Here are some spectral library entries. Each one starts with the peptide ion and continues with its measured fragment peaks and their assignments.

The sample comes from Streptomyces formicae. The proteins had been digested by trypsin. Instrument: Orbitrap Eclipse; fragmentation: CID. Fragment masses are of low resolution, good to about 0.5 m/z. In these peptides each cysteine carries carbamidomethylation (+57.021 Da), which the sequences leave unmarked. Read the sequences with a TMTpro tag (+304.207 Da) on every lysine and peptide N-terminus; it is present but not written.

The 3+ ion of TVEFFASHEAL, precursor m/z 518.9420
263.11   9;
264.13   1;
281.05   18;
288.14   1;
341.09   1;
387.61   2;
388.10   2;
391.19   4;
415.07   1;
418.34   2;
432.59   2;
432.98   1;
434.21   2;
445.21   1;
445.72   2;
446.34   1;
451.38   6;
451.86   2;
454.70   1;
461.18   5;
461.64   2;
464.82   7 (b5^2);
465.31   1;
466.35   3;
468.26   4;
468.69   1;
469.16   5;
469.76   1;
475.19   12;
475.59   9;
477.68   1;
483.27   2;
483.82   2;
491.37   2;
495.34   2;
495.89   1;
498.25   1;
500.21   7;
500.84   3;
501.26   2;
502.09   1;
502.60   1;
503.16   16;
504.11   2;
505.39   2 (b2);
509.68   3;
509.99   3;
510.38   4;
535.71   1;
538.22   2;
541.59   2;
543.67   1;
556.26   3 (y5);
612.24   2;
612.83   2;
627.37   7 (y6);
628.33   2 (y6 13C);
634.35   8 (b3);
676.88   14 (b9^2);
677.46   5;
699.15   1;
711.81   2;
712.35   100 (b10^2);
712.85   62;
713.74   2;
755.37   1;
774.44   13 (y7);
775.36   4 (y7 13C);
781.54   5 (b4);
782.32   1
Estimated confidence: 0.99

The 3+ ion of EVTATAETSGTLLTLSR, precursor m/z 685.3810
262.17   13 (y2);
375.21   14 (y3);
404.23   6;
430.22   17;
430.69   5;
439.33   7;
451.31   11;
476.27   38 (y4);
503.80   12;
504.26   6;
528.21   5;
545.32   8;
550.28   7;
552.40   6;
554.28   23 (b8^2);
554.77   14;
570.36   9;
571.33   8;
588.83   46 (b9-H2O^2 or y11^2);
589.40   55 (y5);
590.29   7 (y5 13C);
604.24   27;
611.80   8;
617.38   15 (b10-H2O^2 or b3-NH3);
620.96   5;
623.22   13;
624.79   10 (y12^2);
626.21   6;
626.74   7;
627.29   5;
632.85   11;
635.36   12;
635.90   18;
636.43   6;
640.22   5;
641.38   9;
646.94   5;
649.64   6;
650.31   9;
650.76   12;
652.20   5;
656.09   9;
656.71   9;
659.03   38;
659.60   7;
662.86   7;
664.41   11;
664.89   10;
666.09   6;
667.28   27;
667.75   34 (b11-H2O^2);
668.42   11;
670.27   8;
670.78   6;
671.37   7;
673.56   100;
674.37   5;
676.27   22;
676.82   17 (b11^2);
702.39   10 (y6);
703.44   6 (y6 13C);
705.35   7 (b4);
724.37   47 (b12-H2O^2);
724.89   21;
733.35   12 (b12^2);
733.95   6;
781.49   5;
789.52   5;
789.97   40 (b13^2);
790.44   23;
791.44   6;
803.54   5 (y7);
806.52   8 (b5);
818.47   7;
831.69   5;
840.43   21 (b14^2);
840.93   21;
842.53   11;
848.96   9;
849.57   8 (a6);
860.55   26 (y8);
861.47   8 (y8 13C);
877.53   7 (b6);
887.99   40 (b15-H2O^2);
888.46   35;
905.47   9;
905.95   5;
929.49   5;
934.06   10;
940.46   18 (b16^2);
940.95   14;
947.50   9 (y9);
966.54   9;
1006.56   5 (b7);
1048.66   7 (y10);
1139.60   6;
1209.71   5;
1212.76   7;
1213.70   6;
1214.70   6
Estimated confidence: 0.99